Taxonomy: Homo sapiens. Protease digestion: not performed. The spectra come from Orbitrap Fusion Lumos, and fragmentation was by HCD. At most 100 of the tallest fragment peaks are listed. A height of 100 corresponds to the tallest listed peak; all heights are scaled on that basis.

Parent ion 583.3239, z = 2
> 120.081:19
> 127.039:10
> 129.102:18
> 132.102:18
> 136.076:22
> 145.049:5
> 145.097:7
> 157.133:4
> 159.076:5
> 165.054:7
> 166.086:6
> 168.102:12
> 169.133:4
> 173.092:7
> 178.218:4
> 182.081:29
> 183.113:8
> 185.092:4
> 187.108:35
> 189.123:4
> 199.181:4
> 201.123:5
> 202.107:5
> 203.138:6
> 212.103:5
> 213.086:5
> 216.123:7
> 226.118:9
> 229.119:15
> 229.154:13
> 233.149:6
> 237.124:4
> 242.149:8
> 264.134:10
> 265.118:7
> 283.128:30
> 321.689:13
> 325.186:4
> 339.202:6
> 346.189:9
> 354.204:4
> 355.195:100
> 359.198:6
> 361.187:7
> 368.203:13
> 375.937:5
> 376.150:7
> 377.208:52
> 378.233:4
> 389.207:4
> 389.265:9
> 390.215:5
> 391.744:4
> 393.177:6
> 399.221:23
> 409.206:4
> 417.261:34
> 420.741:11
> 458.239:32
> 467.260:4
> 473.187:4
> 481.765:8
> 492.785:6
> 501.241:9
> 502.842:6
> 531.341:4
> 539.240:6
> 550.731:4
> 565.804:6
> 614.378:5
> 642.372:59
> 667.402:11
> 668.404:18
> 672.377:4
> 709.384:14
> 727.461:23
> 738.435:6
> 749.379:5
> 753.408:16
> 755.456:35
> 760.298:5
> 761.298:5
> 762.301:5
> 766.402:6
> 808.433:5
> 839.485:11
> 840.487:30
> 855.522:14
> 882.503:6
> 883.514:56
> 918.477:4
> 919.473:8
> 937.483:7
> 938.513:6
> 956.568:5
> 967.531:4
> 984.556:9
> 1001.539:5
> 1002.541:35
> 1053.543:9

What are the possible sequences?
{"RLFPQLQTY": "98%"}

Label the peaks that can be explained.
642.372 -> b5 | 883.514 -> b7 | 755.456 -> b6 | 417.261 -> b3 | 283.128 -> y2 | 182.081 -> y1 | 727.461 -> a6 | 136.076 -> imm Y | 120.081 -> imm F | 855.522 -> a7 | 321.689 -> b5++ | 984.556 -> b8 | 389.265 -> a3 | 265.118 -> y2-H2O | 339.202 -> internal PQL | 393.177 -> y3-H2O | 738.435 -> b6-NH3 | 492.785 -> b8++ | 956.568 -> a8 | 614.378 -> a5 | 749.379 -> y6 | 467.260 -> internal PQLQ | 967.531 -> b8-NH3 | 378.233 -> b6++

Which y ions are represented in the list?
y1, y2 and y6.

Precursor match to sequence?
Since the calculated m/z is 583.3218, the error works out to +3.5 ppm.